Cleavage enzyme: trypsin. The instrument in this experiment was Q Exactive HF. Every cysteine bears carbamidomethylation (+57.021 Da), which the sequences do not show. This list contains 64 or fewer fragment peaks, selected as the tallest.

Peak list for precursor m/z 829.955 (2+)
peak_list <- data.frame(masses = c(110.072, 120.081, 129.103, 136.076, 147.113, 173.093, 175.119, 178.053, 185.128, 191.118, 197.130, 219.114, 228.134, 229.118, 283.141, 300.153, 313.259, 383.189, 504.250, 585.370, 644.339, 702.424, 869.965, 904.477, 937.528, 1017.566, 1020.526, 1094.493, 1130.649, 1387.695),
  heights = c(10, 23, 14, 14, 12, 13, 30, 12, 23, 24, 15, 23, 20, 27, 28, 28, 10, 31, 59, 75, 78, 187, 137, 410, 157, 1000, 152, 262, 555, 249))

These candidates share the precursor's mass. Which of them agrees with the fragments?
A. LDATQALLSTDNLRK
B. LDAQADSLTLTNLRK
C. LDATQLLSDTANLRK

C
Match counts for b and y ions: 4 for A, 3 for B and 7 for C.

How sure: confident
Peak identities: y1-H2O = 129.10, y1 = 147.11, int AT = 173.09, int NL = 228.13, b2 = 229.12, b3 = 300.15, b4-H2O = 383.19, y6 = 702.42, y8 = 904.48, y9 = 1017.57, y10 = 1130.65